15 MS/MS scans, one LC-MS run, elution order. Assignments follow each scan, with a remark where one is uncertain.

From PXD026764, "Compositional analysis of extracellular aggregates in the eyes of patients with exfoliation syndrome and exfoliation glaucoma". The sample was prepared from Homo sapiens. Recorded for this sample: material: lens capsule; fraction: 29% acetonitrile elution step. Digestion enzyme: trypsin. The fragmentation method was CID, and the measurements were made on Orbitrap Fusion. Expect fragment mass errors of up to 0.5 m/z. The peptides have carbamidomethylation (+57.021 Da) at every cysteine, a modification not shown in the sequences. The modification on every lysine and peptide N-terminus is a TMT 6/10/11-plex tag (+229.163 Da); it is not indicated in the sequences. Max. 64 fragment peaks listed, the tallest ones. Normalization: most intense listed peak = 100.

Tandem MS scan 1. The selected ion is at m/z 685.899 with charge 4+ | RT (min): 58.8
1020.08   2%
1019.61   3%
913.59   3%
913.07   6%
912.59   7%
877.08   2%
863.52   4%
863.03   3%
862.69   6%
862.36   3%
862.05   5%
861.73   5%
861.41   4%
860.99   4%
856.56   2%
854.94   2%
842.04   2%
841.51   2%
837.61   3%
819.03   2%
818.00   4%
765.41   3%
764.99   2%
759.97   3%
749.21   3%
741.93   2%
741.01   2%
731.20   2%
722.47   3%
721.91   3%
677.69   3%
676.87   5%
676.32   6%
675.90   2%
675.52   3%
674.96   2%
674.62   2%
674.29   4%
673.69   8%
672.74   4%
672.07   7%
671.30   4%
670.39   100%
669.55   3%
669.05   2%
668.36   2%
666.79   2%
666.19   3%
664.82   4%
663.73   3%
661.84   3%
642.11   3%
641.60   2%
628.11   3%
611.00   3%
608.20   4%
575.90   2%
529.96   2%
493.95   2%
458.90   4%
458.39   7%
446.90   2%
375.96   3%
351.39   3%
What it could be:
1) KDVDAAYMNKVELQ[Deamidated]AK (0.90)
2) KDVDAAYMN[Deamidated]KVELQAK (0.05)
Positional isomers that this scan does not fully resolve.
Calculated mass: 2739.5652 Da
Bonds covered: 0 of 15
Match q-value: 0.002
Peak assignments (first sequence): no assignments

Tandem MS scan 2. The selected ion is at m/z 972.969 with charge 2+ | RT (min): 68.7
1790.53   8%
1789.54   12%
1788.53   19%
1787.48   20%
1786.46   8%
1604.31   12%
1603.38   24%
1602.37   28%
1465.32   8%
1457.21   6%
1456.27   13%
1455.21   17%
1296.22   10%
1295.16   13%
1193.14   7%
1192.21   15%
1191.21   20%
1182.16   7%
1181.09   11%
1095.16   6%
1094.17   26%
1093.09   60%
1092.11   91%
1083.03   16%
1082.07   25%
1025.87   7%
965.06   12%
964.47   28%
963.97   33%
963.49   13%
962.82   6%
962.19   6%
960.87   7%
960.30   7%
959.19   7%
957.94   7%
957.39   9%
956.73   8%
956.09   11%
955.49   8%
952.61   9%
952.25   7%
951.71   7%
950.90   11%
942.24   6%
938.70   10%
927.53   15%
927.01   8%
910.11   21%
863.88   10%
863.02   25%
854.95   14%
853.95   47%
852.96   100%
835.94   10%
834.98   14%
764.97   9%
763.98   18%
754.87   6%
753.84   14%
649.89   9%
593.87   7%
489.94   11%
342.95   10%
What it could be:
1) LFCNVNDVCNFASR (0.99)
Calculated mass: 1943.9185 Da
Bonds covered: 9 of 13
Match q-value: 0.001
Peak assignments: y(5) at 593.87, y(6) at 753.84, y(7) at 852.96, y(9) at 1082.07, y(10) at 1181.09, y(11) at 1295.16, y(12) at 1455.21, y(13) at 1602.37, b(1) at 342.95, b(2) at 489.94, b(3) at 649.89, b(4) at 763.98, b(5) at 863.02, b(7) at 1092.11, b(8) at 1191.21, b(10) at 1465.32, y(7)-H2O at 834.98, b(6)-H2O at 959.19, prec-H2O++ at 963.97, y(6) M+1 at 754.87, b(4) M+1 at 764.97, y(7) M+1 at 853.95, b(5) M+1 at 863.88, y(9) M+1 at 1083.03, b(7) M+1 at 1093.09, y(10) M+1 at 1182.16, b(8) M+1 at 1192.21, y(11) M+1 at 1296.22, y(12) M+1 at 1456.27, y(13) M+1 at 1603.38

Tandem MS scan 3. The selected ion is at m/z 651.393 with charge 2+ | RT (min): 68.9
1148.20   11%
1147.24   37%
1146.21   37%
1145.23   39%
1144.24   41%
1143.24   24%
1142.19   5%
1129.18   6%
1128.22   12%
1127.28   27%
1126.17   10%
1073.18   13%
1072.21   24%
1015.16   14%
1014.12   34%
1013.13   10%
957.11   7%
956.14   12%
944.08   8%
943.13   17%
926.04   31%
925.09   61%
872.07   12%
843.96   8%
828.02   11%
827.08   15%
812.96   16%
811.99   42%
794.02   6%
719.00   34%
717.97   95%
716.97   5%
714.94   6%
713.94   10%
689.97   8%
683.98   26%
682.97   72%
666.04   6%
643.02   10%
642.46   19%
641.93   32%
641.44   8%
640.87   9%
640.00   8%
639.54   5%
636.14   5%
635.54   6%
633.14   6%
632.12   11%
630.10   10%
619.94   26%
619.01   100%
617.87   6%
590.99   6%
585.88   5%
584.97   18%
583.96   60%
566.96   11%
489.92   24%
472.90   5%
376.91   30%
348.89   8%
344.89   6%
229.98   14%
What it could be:
1) FLQ[Deamidated]VPGAALR (0.99)
Calculated mass: 1300.7706 Da
Bonds covered: 8 of 9
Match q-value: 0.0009
Peak assignments: y(6) at 583.96, y(7) at 682.97, y(8) at 811.99, y(9) at 925.09, b(1) at 376.91, b(2) at 489.92, b(3) at 619.01, b(4) at 717.97, b(6) at 872.07, b(7) at 943.13, b(8) at 1014.12, b(9) at 1127.28, y(6)-NH3 at 566.96, y(7)-NH3 at 666.04, y(8)-H2O at 794.02, b(2)-NH3 at 472.90, a(1) at 348.89, a(3) at 590.99, a(4) at 689.97, prec-H2O++ at 641.93, y(6) M+1 at 584.97, b(3) M+1 at 619.94, y(7) M+1 at 683.98, b(4) M+1 at 719.00, y(8) M+1 at 812.96, y(9) M+1 at 926.04, b(7) M+1 at 944.08, b(8) M+1 at 1015.16, b(9) M+1 at 1128.22

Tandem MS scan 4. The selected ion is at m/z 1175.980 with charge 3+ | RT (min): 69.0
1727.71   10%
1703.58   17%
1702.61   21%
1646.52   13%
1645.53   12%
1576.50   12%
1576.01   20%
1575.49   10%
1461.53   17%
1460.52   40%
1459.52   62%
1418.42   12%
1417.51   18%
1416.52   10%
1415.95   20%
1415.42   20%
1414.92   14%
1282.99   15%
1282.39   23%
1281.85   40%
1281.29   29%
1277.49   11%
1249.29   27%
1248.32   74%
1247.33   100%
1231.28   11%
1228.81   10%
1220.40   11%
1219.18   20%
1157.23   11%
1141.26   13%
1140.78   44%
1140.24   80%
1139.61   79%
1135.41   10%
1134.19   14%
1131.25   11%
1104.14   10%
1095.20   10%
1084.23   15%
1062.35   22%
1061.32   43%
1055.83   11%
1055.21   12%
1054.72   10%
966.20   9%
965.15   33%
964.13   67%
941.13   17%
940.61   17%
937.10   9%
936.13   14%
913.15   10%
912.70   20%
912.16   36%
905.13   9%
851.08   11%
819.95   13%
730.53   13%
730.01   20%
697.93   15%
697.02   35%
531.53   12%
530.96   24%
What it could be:
1) GPQGQPGLP[Oxidation]GLP[Oxidation]GPMGPPGLP[Oxidation]GIDGVKGDK (0.35)
Peak assignments: y(4) at 905.13, y(6) at 1061.32, y(10) at 1459.52, y(14)++ at 912.16, y(15)++ at 941.13, y(17)++ at 1055.21, y(19)++ at 1140.24, y(22)++ at 1281.85, y(25)++ at 1415.42, b(5) at 697.02, b(7) at 851.08, b(8) at 964.13, b(10) at 1134.19, b(11) at 1247.33, b(13) at 1417.51, b(15) at 1645.53, b(16) at 1702.61, b(29)++ at 1576.01, y(3)-NH3 or y(6)++ at 530.96, b(5) M+1 at 697.93, b(8) M+1 at 965.15, y(6) M+1 at 1062.35, b(11) M+1 at 1248.32, b(13) M+1 at 1418.42, y(10) M+1 at 1460.52, b(15) M+1 at 1646.52, b(16) M+1 at 1703.58

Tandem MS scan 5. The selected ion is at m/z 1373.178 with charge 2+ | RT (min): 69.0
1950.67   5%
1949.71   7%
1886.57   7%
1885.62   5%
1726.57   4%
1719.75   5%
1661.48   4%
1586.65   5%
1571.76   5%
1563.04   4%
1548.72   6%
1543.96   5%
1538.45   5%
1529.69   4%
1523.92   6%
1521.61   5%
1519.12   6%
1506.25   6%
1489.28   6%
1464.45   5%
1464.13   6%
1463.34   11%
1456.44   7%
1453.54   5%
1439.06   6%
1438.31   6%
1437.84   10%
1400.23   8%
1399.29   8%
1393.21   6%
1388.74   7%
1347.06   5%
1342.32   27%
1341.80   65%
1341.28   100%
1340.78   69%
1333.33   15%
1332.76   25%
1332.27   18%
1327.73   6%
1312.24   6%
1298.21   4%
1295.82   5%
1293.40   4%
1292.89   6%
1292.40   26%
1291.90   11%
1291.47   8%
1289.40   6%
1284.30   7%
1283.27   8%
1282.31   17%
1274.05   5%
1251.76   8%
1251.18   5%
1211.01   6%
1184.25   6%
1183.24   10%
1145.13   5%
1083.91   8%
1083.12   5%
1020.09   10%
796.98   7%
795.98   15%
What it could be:
1) YGPASTTLYVSSGSSM[Oxidation]DWAYK (0.35)
Peak assignments: y(4) at 795.98, y(7) at 1145.13, y(9) at 1289.40, y(11) at 1463.34, b(8) at 1020.09, b(9) at 1183.24, b(10) at 1282.31, b(12) at 1456.44, b(17) at 1949.71, b(12)-H2O at 1438.31, y(4) M+1 at 796.98, b(9) M+1 at 1184.25, b(10) M+1 at 1283.27, b(17) M+1 at 1950.67

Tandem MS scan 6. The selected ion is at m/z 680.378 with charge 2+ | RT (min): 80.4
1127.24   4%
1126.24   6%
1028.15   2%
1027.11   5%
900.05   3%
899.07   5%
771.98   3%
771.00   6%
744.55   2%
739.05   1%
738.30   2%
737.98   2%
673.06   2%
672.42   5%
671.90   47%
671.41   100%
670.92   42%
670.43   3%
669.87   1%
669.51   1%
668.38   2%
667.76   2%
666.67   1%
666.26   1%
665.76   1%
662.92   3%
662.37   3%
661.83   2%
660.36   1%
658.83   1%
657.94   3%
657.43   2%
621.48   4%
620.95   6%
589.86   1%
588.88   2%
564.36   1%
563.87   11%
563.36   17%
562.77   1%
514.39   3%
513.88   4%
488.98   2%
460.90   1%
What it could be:
1) WELLQQVNT (0.45)
Peak assignments: y(5) at 588.88, b(3) at 657.94, b(4) at 771.00, b(5) at 899.07, b(6) at 1027.11, b(7) at 1126.24, prec-H2O++ at 671.41, prec-NH3++ at 671.90, y(5) M+1 at 589.86, b(3) M+1 at 658.83, b(4) M+1 at 771.98, b(5) M+1 at 900.05, b(6) M+1 at 1028.15, b(7) M+1 at 1127.24

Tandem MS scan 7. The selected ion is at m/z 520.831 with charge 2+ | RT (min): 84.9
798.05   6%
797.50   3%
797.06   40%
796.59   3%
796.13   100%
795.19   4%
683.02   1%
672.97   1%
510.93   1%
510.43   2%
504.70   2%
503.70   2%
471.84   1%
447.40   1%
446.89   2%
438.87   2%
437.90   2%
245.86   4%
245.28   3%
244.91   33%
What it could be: no peptide assigned

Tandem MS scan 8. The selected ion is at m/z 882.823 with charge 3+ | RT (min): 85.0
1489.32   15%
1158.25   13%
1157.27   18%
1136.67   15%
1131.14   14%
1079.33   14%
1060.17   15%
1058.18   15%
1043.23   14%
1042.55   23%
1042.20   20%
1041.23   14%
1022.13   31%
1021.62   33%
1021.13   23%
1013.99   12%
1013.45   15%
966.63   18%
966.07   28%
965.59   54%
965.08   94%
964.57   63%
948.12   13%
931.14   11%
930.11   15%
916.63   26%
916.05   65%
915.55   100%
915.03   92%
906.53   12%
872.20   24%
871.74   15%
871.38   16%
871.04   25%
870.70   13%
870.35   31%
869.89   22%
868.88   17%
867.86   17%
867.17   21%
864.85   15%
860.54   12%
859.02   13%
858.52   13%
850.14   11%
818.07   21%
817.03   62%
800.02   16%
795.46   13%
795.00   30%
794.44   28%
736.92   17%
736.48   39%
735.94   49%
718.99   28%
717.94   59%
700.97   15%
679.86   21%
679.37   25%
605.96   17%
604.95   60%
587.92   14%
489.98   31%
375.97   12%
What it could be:
1) GALMDSQQASGTIVQIVIN[Deamidated]NK (0.80)
2) GALMDSQQASGTIVQIVINN[Deamidated]K (0.15)
Positional isomers that this scan does not fully resolve.
Peak assignments (first sequence): y(1) at 375.97, y(2) at 489.98, y(3) at 604.95, y(4) at 717.94, y(5) at 817.03, y(6) at 930.11, y(7) at 1058.18, y(8) at 1157.27, b(8) at 1060.17, b(9) at 1131.14, b(13) at 1489.32, b(14)++ at 795.00, b(15)++ at 859.02, b(16)++ at 915.55, b(17)++ at 964.57, b(18)++ at 1021.62, y(3)-NH3 at 587.92, y(4)-NH3 at 700.97, y(7)-NH3 at 1041.23, b(8)-H2O at 1042.20, b(13)-H2O++ at 735.94, y(18)-H2O++ or b(19)++ at 1079.33, y(3) M+1 at 605.96, y(4) M+1 at 718.99, y(5) M+1 at 818.07, y(6) M+1 at 931.14, y(8) M+1 at 1158.25

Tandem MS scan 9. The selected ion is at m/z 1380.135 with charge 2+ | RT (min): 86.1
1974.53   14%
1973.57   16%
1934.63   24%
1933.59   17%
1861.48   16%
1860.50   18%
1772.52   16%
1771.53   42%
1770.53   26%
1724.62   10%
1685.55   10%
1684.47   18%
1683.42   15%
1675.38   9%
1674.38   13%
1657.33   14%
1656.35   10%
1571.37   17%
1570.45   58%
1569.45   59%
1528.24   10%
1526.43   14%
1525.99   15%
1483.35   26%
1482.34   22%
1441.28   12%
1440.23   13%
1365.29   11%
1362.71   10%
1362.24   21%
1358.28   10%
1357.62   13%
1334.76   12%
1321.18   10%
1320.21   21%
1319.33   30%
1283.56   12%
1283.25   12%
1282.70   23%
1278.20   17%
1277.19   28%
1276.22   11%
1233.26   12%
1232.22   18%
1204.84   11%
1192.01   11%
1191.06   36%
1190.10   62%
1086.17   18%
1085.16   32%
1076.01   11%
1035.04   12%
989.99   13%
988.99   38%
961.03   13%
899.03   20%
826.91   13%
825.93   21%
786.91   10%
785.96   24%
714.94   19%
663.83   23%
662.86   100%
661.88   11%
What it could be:
1) GTCN[Deamidated]YYSNSYSFWLASLNPER (0.85)
2) GTCNYYSN[Deamidated]SYSFWLASLNPER (0.05)
Positional isomers that this scan does not fully resolve.
Calculated mass: 2758.2536 Da
Bonds covered: 12 of 20
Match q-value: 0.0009
Peak assignments (first sequence): y(6) at 714.94, y(7) at 785.96, y(8) at 899.03, y(9) at 1085.16, y(10) at 1232.22, y(11) at 1319.33, y(12) at 1482.34, y(13) at 1569.45, y(14) at 1683.42, y(15) at 1770.53, y(16) at 1933.59, b(4) at 662.86, b(5) at 825.93, b(6) at 988.99, b(7) at 1076.01, b(8) at 1190.10, b(9) at 1277.19, b(10) at 1440.23, b(12) at 1674.38, b(13) at 1860.50, b(14) at 1973.57, b(12)-H2O at 1656.35, b(12)-NH3 at 1657.33, a(6) at 961.03, b(4) M+1 at 663.83, y(7) M+1 at 786.91, b(5) M+1 at 826.91, b(6) M+1 at 989.99, y(9) M+1 at 1086.17, b(8) M+1 at 1191.06, y(10) M+1 at 1233.26, b(9) M+1 at 1278.20, y(11) M+1 at 1320.21, b(10) M+1 at 1441.28, y(12) M+1 at 1483.35, y(13) M+1 at 1570.45, b(12) M+1 at 1675.38, y(14) M+1 at 1684.47, b(13) M+1 at 1861.48, y(16) M+1 at 1934.63, b(14) M+1 at 1974.53

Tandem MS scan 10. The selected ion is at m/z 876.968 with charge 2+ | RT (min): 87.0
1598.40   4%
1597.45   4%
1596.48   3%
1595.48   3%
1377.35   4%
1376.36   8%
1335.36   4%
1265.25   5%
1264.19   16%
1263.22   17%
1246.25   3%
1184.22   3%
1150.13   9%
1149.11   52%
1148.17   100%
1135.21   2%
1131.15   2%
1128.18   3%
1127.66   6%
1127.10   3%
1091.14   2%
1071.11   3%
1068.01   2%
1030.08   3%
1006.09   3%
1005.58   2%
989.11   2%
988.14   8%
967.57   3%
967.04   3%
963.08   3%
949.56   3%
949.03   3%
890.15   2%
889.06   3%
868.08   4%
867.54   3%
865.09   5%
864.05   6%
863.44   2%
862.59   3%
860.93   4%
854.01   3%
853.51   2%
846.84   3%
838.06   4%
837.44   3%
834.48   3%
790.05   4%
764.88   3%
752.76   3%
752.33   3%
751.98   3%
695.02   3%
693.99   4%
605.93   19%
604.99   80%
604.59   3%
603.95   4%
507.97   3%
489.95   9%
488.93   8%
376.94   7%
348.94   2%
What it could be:
1) FLN[Deamidated]GQVVFEAWGR (0.98)
Calculated mass: 1751.9198 Da
Bonds covered: 10 of 12
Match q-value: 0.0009
Peak assignments: y(4) at 488.93, y(7) at 864.05, y(8) at 963.08, y(9) at 1091.14, y(10) at 1148.17, y(11) at 1263.22, y(12) at 1376.36, b(1) at 376.94, b(2) at 489.95, b(3) at 604.99, b(5) at 790.05, b(6) at 889.06, b(7) at 988.14, b(8) at 1135.21, b(10) at 1335.36, y(10)-NH3 at 1131.15, a(1) at 348.94, b(3) M+1 at 605.93, b(6) M+1 at 890.15, b(7) M+1 at 989.11, y(10) M+1 at 1149.11, y(11) M+1 at 1264.19, y(12) M+1 at 1377.35

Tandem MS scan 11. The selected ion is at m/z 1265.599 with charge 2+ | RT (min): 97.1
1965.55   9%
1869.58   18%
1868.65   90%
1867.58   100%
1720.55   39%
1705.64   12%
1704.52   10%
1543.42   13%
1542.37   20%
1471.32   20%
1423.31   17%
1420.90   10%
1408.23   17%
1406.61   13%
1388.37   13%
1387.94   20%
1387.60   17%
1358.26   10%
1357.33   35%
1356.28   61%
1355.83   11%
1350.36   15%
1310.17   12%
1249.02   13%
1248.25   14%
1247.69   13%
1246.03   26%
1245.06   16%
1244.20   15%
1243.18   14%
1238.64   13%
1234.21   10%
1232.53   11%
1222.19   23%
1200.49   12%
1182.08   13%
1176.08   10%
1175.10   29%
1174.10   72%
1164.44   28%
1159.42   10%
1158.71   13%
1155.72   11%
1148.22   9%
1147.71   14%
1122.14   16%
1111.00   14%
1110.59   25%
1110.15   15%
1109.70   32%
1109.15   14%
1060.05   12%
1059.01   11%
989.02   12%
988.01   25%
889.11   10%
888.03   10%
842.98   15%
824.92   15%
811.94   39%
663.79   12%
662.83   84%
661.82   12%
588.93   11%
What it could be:
1) GTCNYYAN[Deamidated]AYSFWLATIER (0.95)
Calculated mass: 2529.1838 Da
Bonds covered: 9 of 18
Peak assignments: y(5) at 588.93, y(7) at 888.03, y(9) at 1122.14, y(11) at 1356.28, y(12) at 1471.32, y(13) at 1542.37, y(14) at 1705.64, b(4) at 661.82, b(5) at 824.92, b(6) at 988.01, b(7) at 1059.01, b(8) at 1174.10, b(9) at 1245.06, b(10) at 1408.23, y(16)-NH3 at 1965.55, b(6) M+1 at 989.02, b(8) M+1 at 1175.10, y(11) M+1 at 1357.33, y(13) M+1 at 1543.42

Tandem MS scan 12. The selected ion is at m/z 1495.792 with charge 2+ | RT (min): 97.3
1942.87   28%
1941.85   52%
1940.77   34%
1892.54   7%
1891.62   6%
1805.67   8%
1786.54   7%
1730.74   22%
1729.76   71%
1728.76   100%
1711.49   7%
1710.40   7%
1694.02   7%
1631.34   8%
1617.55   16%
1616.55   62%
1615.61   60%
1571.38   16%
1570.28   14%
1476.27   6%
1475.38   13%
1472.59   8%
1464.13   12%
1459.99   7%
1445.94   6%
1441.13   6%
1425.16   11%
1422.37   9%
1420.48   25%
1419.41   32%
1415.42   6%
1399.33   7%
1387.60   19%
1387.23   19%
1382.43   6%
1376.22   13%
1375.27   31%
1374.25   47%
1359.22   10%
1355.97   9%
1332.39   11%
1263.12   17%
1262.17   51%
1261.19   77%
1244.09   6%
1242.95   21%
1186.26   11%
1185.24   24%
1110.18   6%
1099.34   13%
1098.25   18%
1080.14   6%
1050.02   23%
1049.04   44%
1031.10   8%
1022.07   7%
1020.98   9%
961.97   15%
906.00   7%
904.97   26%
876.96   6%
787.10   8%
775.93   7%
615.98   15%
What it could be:
1) DSALCEGSPDLPVSFSPTLLSLSLVR selected as M+1 (0.99)
Calculated mass: 2988.5681 Da
Bonds covered: 12 of 25
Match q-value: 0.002
Peak assignments: y(7) at 787.10, y(10) at 1098.25, y(11) at 1185.24, y(12) at 1332.39, y(13) at 1419.41, y(15) at 1615.61, y(16) at 1728.76, y(18) at 1940.77, b(4) at 615.98, b(5) at 775.93, b(6) at 904.97, b(7) at 961.97, b(8) at 1049.04, b(10) at 1261.19, b(11) at 1374.25, b(13) at 1570.28, b(16) at 1891.62, b(8)-H2O at 1031.10, b(15)-H2O at 1786.54, a(6) at 876.96, b(6) M+1 at 906.00, b(8) M+1 at 1050.02, y(10) M+1 at 1099.34, y(11) M+1 at 1186.26, b(10) M+1 at 1262.17, b(11) M+1 at 1375.27, y(13) M+1 at 1420.48, b(13) M+1 at 1571.38, y(15) M+1 at 1616.55, y(16) M+1 at 1729.76, b(16) M+1 at 1892.54

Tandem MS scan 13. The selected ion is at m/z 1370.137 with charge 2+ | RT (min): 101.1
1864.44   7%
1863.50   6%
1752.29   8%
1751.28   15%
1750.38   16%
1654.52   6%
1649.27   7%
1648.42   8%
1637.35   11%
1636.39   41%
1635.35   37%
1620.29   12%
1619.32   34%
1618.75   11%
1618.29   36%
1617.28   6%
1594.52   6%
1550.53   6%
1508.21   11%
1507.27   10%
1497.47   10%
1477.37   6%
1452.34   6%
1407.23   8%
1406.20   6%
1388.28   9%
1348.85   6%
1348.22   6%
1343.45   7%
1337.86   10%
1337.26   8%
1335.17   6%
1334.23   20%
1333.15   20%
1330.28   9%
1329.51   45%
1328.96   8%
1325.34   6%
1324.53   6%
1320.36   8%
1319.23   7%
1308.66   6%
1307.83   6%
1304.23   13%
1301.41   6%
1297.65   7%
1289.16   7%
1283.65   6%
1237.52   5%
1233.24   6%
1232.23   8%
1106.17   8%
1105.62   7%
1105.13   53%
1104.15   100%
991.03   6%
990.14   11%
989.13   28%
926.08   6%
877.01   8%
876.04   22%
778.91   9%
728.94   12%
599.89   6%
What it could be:
1) QLEEFLN[Deamidated]QSSPFYFWMN[Deamidated]GDR (0.95)
Calculated mass: 2738.2526 Da
Bonds covered: 10 of 19
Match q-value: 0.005
Peak assignments: y(6) at 778.91, y(7) at 926.08, y(10) at 1333.15, y(12) at 1507.27, y(13) at 1635.35, y(14) at 1750.38, y(15) at 1863.50, b(3) at 599.89, b(4) at 728.94, b(5) at 876.04, b(6) at 989.13, b(7) at 1104.15, b(8) at 1232.23, b(9) at 1319.23, y(13)-H2O at 1617.28, y(13)-NH3 at 1618.29, b(9)-H2O at 1301.41, b(10)-H2O at 1388.28, b(5) M+1 at 877.01, b(6) M+1 at 990.14, b(7) M+1 at 1105.13, b(8) M+1 at 1233.24, y(10) M+1 at 1334.23, y(12) M+1 at 1508.21, y(13) M+1 at 1636.39, y(14) M+1 at 1751.28, y(15) M+1 at 1864.44

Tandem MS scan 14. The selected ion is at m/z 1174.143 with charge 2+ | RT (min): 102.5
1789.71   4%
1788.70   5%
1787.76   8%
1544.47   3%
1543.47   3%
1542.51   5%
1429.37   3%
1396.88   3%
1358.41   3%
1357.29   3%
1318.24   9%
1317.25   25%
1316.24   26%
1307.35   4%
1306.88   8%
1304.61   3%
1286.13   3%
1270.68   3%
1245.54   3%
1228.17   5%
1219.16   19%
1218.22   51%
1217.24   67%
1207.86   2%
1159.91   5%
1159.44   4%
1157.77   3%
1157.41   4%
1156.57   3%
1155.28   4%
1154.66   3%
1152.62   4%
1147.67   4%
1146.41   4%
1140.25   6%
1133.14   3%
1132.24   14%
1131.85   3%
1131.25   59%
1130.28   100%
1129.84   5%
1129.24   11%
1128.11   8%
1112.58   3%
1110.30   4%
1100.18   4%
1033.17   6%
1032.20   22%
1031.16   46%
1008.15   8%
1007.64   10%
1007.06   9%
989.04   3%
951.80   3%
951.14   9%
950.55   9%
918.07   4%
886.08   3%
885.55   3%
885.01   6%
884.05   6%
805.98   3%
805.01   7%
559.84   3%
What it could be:
1) GYNQILIVPMGATSILIDEA (0.55)
Peak assignments: y(5) at 559.84, y(10) at 989.04, y(12) at 1217.24, y(13) at 1316.24, y(14) at 1429.37, y(15) at 1542.51, b(5) at 805.01, b(6) at 918.07, b(7) at 1031.16, b(8) at 1130.28, b(10) at 1358.41, b(15) at 1787.76, b(5) M+1 at 805.98, b(7) M+1 at 1032.20, b(8) M+1 at 1131.25, y(12) M+1 at 1218.22, y(13) M+1 at 1317.25, y(15) M+1 at 1543.47, b(15) M+1 at 1788.70

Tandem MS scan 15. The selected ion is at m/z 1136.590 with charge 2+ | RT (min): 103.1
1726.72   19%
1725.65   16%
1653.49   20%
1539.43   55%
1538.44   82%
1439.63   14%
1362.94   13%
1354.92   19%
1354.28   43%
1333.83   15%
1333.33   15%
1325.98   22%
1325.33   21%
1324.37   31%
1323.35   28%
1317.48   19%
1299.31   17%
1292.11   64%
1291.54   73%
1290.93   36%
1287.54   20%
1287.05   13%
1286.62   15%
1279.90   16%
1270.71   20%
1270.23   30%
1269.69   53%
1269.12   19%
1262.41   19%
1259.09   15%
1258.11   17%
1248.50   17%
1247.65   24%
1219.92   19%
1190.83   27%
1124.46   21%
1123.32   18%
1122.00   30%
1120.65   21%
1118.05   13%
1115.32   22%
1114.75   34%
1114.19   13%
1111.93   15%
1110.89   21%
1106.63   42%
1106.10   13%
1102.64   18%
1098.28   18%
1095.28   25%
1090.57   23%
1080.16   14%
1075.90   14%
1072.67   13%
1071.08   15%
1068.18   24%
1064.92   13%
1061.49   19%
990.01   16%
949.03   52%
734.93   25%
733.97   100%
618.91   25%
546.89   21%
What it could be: not identified